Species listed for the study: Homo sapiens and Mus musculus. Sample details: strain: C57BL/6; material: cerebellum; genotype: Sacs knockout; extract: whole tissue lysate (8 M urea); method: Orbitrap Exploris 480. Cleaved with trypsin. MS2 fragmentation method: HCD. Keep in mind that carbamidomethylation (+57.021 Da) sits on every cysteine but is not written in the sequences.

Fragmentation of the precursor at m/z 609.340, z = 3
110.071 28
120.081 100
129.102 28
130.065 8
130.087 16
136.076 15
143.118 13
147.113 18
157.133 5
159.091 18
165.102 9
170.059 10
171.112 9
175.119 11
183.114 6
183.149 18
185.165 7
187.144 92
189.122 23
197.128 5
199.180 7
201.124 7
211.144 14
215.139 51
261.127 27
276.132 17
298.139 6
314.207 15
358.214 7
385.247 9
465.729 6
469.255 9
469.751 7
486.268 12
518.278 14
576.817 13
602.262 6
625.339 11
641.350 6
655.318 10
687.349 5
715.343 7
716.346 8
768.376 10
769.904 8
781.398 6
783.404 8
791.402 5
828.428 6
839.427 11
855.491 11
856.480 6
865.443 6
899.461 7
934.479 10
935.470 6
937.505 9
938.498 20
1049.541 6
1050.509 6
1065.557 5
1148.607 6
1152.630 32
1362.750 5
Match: TIVAINKDPEAPIFQVA (0.99)
Observed mass: 1824.998 Da
Assigned peaks:
immonium F 120.08
y2-18 171.11
internal PI-28 183.15
a2 187.14
y2 189.12
b2-18 197.13
internal PI 211.14
b2 215.14
internal FQ 276.13
internal PEA 298.14
b3 314.21
internal PIF 358.21
b4 385.25
internal PIFQ 486.27
b11^2 576.82
b12^2 625.34
b8 855.49
b11 1152.63
b13 1362.75